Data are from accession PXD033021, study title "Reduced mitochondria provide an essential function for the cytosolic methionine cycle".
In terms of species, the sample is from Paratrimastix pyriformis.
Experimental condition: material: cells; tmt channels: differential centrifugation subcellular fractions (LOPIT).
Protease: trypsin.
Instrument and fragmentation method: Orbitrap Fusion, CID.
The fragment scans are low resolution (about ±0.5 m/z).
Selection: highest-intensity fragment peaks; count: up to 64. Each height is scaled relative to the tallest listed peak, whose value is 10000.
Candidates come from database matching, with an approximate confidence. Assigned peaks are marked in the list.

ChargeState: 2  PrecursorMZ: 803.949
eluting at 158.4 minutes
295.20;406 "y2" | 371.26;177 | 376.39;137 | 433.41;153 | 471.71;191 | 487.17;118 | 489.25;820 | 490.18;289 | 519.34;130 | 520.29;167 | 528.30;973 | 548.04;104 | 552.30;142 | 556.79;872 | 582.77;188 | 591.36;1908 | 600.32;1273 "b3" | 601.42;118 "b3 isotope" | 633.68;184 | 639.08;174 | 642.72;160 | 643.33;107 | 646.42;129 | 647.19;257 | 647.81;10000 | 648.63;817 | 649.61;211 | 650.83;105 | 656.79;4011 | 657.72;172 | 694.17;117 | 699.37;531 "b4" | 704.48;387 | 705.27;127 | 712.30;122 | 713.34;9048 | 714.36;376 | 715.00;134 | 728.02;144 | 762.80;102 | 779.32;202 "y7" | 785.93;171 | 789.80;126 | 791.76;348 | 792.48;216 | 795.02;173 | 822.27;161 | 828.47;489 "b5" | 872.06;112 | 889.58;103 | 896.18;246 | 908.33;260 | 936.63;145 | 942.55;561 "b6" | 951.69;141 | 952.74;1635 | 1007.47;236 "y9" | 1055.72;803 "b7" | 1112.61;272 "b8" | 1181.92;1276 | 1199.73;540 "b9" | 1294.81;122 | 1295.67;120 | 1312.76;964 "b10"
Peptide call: (tmt)-QEIVENLGSILY (confident, 99%)
Chemical formula: C70[13C]4H120N15[15N]O23 | Intensity explained: 14% | Cleavages seen: 8 of 11 | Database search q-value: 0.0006 | From protein: Transmembrane 9 superfamily member (PAPYR_7008, A0ABQ8UI02) | Location: 65-76 | Taxon: Paratrimastix pyriformis | Cleavage: one end was not made by the enzyme | Order not shown by the fragments: Q1-I3, L11-Y12